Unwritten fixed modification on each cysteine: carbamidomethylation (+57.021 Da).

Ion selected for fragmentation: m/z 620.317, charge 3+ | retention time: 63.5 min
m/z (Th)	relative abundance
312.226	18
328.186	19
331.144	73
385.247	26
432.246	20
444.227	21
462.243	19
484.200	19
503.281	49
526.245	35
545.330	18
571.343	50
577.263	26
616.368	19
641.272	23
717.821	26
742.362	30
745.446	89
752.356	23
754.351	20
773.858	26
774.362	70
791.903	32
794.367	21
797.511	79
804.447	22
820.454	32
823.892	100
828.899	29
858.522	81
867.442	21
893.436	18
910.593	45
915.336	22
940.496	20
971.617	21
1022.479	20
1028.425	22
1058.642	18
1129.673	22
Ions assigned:
526.245: y4
641.272: y5
754.351: y6
867.442: y7
717.821: y12++
774.362: y13++
823.892: y14++
312.226: b3
462.243: y4-CH4SO
940.496: y8-CH4SO
742.362: y13-CH4SO++
328.186: int VLD
Top candidate: VLVLDEADHLLDM(+15.99)GFR
Probability correct: 0.90
PTMs: oxidation on M13
Elemental formula: C82H131N21O26S
Calculated monoisotopic mass: 1857.9295 Da
Share of listed intensity explained: 30%
Cleavages seen: 7 of 15
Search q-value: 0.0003
Stretches of unproven order: V1-L2, D5-H9, M13-R16

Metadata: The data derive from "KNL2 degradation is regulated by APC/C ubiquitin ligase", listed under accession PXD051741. Sample: Arabidopsis thaliana. Experimental condition: extract: IgG bead affinity purification, in-gel tryptic digest. The proteins had been digested by trypsin. Measurements were performed with maXis as the instrument.